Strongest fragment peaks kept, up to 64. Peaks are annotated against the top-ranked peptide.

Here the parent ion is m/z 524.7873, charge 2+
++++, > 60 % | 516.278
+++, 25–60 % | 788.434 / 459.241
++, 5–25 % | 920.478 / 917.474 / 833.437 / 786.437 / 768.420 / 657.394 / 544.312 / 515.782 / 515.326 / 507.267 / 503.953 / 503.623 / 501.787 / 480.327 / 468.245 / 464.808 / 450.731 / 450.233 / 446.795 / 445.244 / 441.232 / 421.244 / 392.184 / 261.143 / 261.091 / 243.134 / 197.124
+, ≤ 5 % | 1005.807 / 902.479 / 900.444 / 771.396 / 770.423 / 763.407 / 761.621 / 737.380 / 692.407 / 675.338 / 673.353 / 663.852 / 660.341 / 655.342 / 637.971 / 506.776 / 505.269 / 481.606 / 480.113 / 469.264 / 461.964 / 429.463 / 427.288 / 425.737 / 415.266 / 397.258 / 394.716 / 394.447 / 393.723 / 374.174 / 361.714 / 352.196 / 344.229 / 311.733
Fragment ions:
y2 +EI	261.14
y3 +M	392.18
y4 +L	505.27
y7 +KAE	833.44
y8 +S	920.48
b3 +KSK	344.23
b4 +A	415.27
b5 +E	544.31
b6 +L	657.39
b7 +M	788.43
b7^2+	394.72
b8 +E	917.47
b8^2+	459.24
y2-H2O	243.13
y3-H2O	374.17
b4-H2O	397.26
b7-H2O	770.42
b8-NH3	900.44
b8-H2O^2+	450.23
b8-NH3^2+	450.73
parent-H2O^2+	515.78
parent-NH3^2+	516.28
int(ME)	261.09
Ranked matches:
1) KSKAELMEI	confident
Modifications: none
Chemical formula: C45H81N11O15S
Calculated mass: 1047.5634 Da
Explained intensity: 67%
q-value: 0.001
Protein: Lupus La protein (SSB, P05455)
Location: 74-82
Taxon: Homo sapiens
Measured neutral mass: 1047.560 Da

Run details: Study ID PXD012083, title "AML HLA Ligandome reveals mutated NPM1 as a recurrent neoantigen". Biological source: Homo sapiens. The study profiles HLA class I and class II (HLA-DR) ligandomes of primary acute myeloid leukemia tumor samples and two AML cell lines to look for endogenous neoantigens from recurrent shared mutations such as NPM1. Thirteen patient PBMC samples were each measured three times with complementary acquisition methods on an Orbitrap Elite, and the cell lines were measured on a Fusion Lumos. Conditions of this sample: material: peripheral blood mononuclear cells; clinical group: acute myeloid leukemia; extract: HLA-bound peptides (immunoprecipitation). Digestion protocol: none (no protease). Fragmentation method: CID.